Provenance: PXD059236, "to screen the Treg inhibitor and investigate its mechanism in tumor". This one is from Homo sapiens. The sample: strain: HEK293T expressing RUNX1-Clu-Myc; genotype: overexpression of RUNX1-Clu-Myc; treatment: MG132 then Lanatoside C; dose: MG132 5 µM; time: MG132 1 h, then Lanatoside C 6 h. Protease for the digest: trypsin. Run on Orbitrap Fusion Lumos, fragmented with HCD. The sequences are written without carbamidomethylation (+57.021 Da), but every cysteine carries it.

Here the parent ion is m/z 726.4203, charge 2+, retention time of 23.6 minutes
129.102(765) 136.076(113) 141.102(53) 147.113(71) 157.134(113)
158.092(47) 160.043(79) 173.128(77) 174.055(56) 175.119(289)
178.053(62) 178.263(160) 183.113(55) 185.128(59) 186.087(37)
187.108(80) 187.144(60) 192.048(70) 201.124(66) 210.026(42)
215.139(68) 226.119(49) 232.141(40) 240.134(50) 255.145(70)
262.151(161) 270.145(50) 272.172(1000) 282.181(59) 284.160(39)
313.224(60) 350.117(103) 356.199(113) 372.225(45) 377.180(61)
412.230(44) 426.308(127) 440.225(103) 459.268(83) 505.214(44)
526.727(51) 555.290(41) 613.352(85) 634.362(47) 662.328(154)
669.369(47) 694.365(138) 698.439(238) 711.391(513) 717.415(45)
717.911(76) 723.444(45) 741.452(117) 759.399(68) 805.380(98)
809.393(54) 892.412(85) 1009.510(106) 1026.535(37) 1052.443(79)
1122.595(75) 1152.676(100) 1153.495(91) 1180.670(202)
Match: AIKITVDGPREPR 99%
Mods: none | Theoretical neutral mass: 1450.8256 Da | Error: +0.3 ppm | Intensity explained: 53% | Cleavages seen: 6 of 12 | Measured neutral mass: 1450.826 Da
Assignments:
175.119  y1
272.172  y2
711.391  y6
356.199  y6++
1026.535  y9
634.362  y11++
185.128  b2
313.224  b3
426.308  b4
741.452  b7
1180.670  b11
158.092  y1-NH3
255.145  y2-NH3
694.365  y6-NH3
809.393  y7-NH3
1009.510  y9-NH3
1122.595  y10-NH3
723.444  b7-H2O
157.134  a2
1152.676  a11
717.415  prec-H2O++
717.911  prec-NH3++
173.128  internal TV-CO
183.113  internal TV-H2O
187.144  internal IT-CO
201.124  internal TV
215.139  internal IT
440.225  internal GPRE